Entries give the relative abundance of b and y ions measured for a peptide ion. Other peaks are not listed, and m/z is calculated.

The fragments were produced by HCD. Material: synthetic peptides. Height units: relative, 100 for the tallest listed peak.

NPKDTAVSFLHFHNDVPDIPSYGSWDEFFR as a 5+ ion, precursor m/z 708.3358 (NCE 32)
175.119 = 40 y1
212.103 = 10 b2
322.187 = 18 y2
450.206 = 9 y6++
455.225 = 4 b4
469.256 = 31 y3
493.722 = 4 y7++
498.921 = 4 b13+++
536.935 = 6 b14+++
575.278 = 78 b15+++
598.298 = 54 y4
608.301 = 28 b16+++
627.310 = 15 b6
678.994 = 56 b18+++
695.807 = 7 y11++
713.325 = 100 y5
716.688 = 7 b19+++
726.378 = 14 b7
747.878 = 8 b13++
862.413 = 29 b15++
899.405 = 36 y6
911.947 = 54 b16++
986.437 = 17 y7
1017.987 = 35 b18++
1043.458 = 35 y8
1074.529 = 26 b19++

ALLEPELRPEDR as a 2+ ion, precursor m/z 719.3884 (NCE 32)
175.119 = 73 y1
185.128 = 37 b2
290.146 = 47 y2
298.213 = 23 b3
393.217 = 28 y6++
427.255 = 8 b4
506.265 = 100 y8++
516.241 = 25 y4
570.786 = 11 y9++
627.328 = 19 y10++
672.342 = 2 y5
683.870 = 6 y11++
785.426 = 6 y6
922.536 = 11 b8
1011.522 = 11 y8
1140.564 = 3 y9
1148.631 = 29 b10
1263.658 = 39 b11

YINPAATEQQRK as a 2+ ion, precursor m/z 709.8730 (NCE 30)
147.113 = 1 y1
277.155 = 41 b2
303.214 = 1 y2
391.198 = 28 b3
430.733 = 1 y7++
466.251 = 6 y8++
488.250 = 1 b4
514.778 = 79 y9++
559.331 = 6 y4
571.799 = 94 y10++
628.341 = 9 y11++
630.325 = 2 b6
688.374 = 9 y5
789.421 = 25 y6
860.458 = 26 y7
931.496 = 13 y8
1028.548 = 100 y9
1142.591 = 36 y10

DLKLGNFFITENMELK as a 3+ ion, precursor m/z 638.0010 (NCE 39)
147.113 = 94 y1
229.118 = 13 b2
260.197 = 54 y2
357.213 = 9 b3
389.239 = 25 y3
468.253 = 8 b8++
470.297 = 16 b4
520.280 = 27 y4
527.319 = 7 b5
634.323 = 35 y5
641.362 = 48 b6
763.365 = 38 y6
788.430 = 59 b7
864.413 = 100 y7
935.499 = 12 b8
977.497 = 41 y8
1048.583 = 6 b9

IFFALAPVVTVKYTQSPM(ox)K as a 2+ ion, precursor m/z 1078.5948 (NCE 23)
391.201 = 10 y3
479.265 = 8 b4
592.349 = 7 b5
663.386 = 35 b6
747.405 = 29 y13++
782.924 = 12 y14++
948.519 = 14 y17++
998.498 = 7 y8
1198.614 = 11 y10
1493.803 = 100 y13
1564.840 = 16 y14
1677.924 = 7 y15
1748.962 = 6 y16
1765.989 = 7 b16

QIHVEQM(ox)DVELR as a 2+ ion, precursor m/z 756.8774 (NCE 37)
175.119 = 51 y1
242.150 = 5 b2
288.203 = 100 y2
379.209 = 80 b3
417.246 = 16 y3
478.277 = 5 b4
516.314 = 91 y4
607.320 = 4 b5
631.341 = 27 y5
636.306 = 25 y10++
778.376 = 10 y6
906.435 = 16 y7
1035.478 = 44 y8
1134.546 = 27 y9
1271.605 = 12 y10

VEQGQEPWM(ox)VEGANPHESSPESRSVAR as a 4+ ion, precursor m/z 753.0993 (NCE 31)
175.119 = 6 y1
229.118 = 27 b2
338.198 = 21 y6++
357.177 = 16 b3
414.198 = 8 b4
447.888 = 6 y12+++
451.246 = 2 y8++
480.239 = 13 y13+++
494.762 = 3 y9++
518.254 = 2 y14+++
538.278 = 11 y10++
542.257 = 6 b5
560.940 = 11 y16+++
602.799 = 11 y11++
603.954 = 12 y17+++
636.977 = 13 y18+++
671.299 = 22 b6
685.989 = 15 y19+++
719.855 = 49 y13++
748.015 = 13 y20+++
768.352 = 3 b7
776.877 = 17 y14++
780.366 = 100 y21+++
812.395 = 10 y15++
823.380 = 4 y22+++
840.906 = 57 y16++
860.047 = 3 b23+++
885.073 = 2 y24+++
905.427 = 62 y17++
922.080 = 5 b25+++
954.432 = 2 b8
954.962 = 54 y18++
1028.479 = 27 y19++
1101.467 = 2 b9
1121.519 = 5 y20++
1170.045 = 13 y21++

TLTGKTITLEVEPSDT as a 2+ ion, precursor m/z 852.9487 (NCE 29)
120.066 = 2 y1
215.139 = 7 b2
235.092 = 5 y2
316.187 = 3 b3
322.124 = 6 y3
373.208 = 1 b4
419.177 = 100 y4
465.287 = 1 b9++
501.303 = 5 b5
529.808 = 2 b10++
548.220 = 7 y5
579.342 = 1 b11++
602.351 = 5 b6
643.864 = 1 b12++
647.288 = 1 y6
695.359 = 1 y13++
715.435 = 8 b7
745.883 = 1 y14++
776.331 = 1 y7
793.420 = 1 b15++
816.483 = 4 b8
889.415 = 1 y8
929.567 = 5 b9
990.463 = 1 y9
1058.609 = 8 b10
1157.678 = 6 b11
1286.720 = 16 b12
1389.711 = 1 y13
1490.758 = 1 y14